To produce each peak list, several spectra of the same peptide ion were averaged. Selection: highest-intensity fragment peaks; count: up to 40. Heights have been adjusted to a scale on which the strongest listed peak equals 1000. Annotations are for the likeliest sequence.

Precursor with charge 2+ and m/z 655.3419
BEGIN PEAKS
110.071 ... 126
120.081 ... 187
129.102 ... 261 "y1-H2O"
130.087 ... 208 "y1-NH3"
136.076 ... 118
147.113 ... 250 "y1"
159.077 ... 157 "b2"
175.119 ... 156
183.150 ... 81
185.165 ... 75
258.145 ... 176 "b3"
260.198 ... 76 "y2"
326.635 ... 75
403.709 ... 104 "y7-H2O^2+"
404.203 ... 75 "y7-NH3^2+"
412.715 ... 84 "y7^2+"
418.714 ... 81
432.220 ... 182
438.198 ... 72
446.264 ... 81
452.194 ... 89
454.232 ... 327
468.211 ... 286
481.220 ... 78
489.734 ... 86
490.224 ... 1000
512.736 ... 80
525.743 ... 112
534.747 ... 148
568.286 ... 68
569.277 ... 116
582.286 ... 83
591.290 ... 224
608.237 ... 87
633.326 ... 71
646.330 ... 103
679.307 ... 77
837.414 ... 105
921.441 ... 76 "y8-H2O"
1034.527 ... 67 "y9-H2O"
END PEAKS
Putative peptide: TGVLDQVLDALK and a potassium ion in place of a proton (+37.956 Da), position not fixed by the fragments
Match confidence: 0.90
Protein: NADPH-dependent aldehyde reductase YqhD (yqhD, Q46856)
Protein positions: 44-55
Species: Escherichia coli

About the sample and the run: Species of origin: Escherichia coli. Fragmentation method: HCD.